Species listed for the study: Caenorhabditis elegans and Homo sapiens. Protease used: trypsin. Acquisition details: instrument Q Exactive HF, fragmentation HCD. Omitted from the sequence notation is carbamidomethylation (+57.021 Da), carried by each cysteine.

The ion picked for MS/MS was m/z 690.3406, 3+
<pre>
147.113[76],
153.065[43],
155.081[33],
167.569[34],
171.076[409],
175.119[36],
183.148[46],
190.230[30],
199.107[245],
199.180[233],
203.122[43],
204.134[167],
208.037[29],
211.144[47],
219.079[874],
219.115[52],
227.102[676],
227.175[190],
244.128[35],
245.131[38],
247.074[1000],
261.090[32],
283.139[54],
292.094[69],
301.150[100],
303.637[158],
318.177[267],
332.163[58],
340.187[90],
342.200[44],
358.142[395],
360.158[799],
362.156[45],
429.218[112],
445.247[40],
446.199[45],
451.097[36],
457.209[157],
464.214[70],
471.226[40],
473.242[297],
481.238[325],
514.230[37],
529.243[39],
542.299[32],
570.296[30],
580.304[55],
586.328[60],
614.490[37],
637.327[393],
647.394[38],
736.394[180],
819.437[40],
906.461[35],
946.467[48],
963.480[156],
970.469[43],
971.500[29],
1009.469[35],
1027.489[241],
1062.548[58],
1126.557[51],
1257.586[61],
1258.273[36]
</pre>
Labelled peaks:
147.113: y1
204.134: y2
318.177: y3
481.238: y4
580.304: y5
637.327: y6
736.394: y7
970.469: y9
1027.489: y10
1126.557: y11
1257.586: y12
247.074: b2
360.158: b3
473.242: b4
586.328: b5
301.150: y3-NH3
464.214: y4-NH3
819.437: y8-CH4SO
906.461: y9-CH4SO
1009.469: y10-H2O
219.079: a2
332.163: a3
445.247: a4
183.148: LP-CO internal
199.107: PE-CO internal
199.180: II-CO internal
211.144: LP internal
227.102: PE internal
227.175: II internal
244.128: VGS internal
245.131: MI internal
261.090: EM internal
292.094: GSM[Oxidation] internal
340.187: LPE internal
358.142: PEM internal
457.209: PEMV internal
471.226: LPEM internal
514.230: PEMVG internal
Likeliest peptide: DMIILPEMVGSM[Oxidation]VGVYNGK 0.99
Formula: C90H149N21O28S3; Monoisotopic mass: 2068.0043 Da; Intensity explained: 82%; Order not fixed by the main ion series: D1-M2, P6-E7, S11-M12